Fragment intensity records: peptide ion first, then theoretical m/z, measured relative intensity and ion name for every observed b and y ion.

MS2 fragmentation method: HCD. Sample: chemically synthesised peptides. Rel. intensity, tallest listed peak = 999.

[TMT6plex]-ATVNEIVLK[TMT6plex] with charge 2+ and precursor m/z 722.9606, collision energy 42
301.207;679 [b1+]
376.276;779 [y1+]
402.255;849 [b2+]
489.360;629 [y2+]
501.323;330 [b3+]
588.428;430 [y3+]
615.366;420 [b4+]
701.512;170 [y4+]
744.409;999 [b5+]
830.555;100 [y5+]
857.493;500 [b6+]
944.598;140 [y6+]
956.561;290 [b7+]
1043.666;50 [y7+]
1069.646;60 [b8+]
1144.714;50 [y8+]

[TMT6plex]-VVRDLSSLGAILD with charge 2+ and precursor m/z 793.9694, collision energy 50
134.045;30 [y1+]
247.129;197 [y2+]
329.239;999 [b1+]
428.307;620 [b2+]
450.279;151 [b6++]
493.795;409 [b7++]
550.337;212 [b8++]
578.848;515 [b9++]
584.408;166 [b3+]
614.367;45 [b10++]
699.435;242 [b4+]
812.519;30 [b5+]
899.551;91 [b6+]
986.583;166 [b7+]
1099.667;76 [b8+]
1156.689;242 [b9+]

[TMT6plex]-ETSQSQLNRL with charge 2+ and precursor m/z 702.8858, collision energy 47
132.102;30 [y1+]
288.203;210 [y2+]
359.213;959 [b1+]
402.246;350 [y3+]
460.260;629 [b2+]
515.330;150 [y4+]
547.292;779 [b3+]
637.339;130 [b9++]
643.389;90 [y5+]
675.351;999 [b4+]
730.421;150 [y6+]
762.383;649 [b5+]
858.479;60 [y7+]
890.442;430 [b6+]
945.511;130 [y8+]
1003.526;50 [b7+]
1046.559;230 [y9+]